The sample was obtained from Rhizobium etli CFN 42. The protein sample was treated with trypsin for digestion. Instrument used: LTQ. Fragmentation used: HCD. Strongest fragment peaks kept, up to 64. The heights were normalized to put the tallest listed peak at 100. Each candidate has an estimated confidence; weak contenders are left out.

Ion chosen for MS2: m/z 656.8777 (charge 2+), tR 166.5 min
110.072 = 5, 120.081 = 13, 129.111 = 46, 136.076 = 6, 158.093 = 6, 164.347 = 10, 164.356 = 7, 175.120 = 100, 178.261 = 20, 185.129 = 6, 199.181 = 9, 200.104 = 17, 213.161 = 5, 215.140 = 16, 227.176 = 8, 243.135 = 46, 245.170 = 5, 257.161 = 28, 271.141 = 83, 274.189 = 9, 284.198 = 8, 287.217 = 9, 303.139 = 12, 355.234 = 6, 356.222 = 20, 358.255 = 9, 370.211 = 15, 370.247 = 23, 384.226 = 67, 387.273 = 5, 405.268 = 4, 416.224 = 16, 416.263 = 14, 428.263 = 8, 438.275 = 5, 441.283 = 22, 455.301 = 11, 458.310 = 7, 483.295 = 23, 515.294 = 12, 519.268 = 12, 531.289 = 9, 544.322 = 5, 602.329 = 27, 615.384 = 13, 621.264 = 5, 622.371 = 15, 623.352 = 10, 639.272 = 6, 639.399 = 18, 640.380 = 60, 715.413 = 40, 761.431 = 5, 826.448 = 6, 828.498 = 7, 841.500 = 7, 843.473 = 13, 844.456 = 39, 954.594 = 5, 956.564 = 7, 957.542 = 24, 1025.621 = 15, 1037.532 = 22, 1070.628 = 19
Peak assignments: [(175.120, "y1"), (416.263, "y4"), (531.289, "y5"), (602.329, "y6"), (715.413, "y7"), (844.456, "y8"), (957.542, "y9"), (1070.628, "y10"), (243.135, "b2"), (356.222, "b3"), (158.093, "y1-NH3"), (826.448, "y8-H2O"), (215.140, "a2")]
Best hit: LELLQ(deam)IADAVAR
Estimated confidence: 98%
Molecular formula: C58H101N15O19
Calculated monoisotopic mass: 1311.7398 Da
Bond coverage: 8 of 11
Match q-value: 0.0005
From protein: Transcription termination/antitermination protein NusA (nusA, Q2KDZ3)
Residues: 8-19
Species: Rhizobium etli
Order taken from the database: L1-E2, A9-A11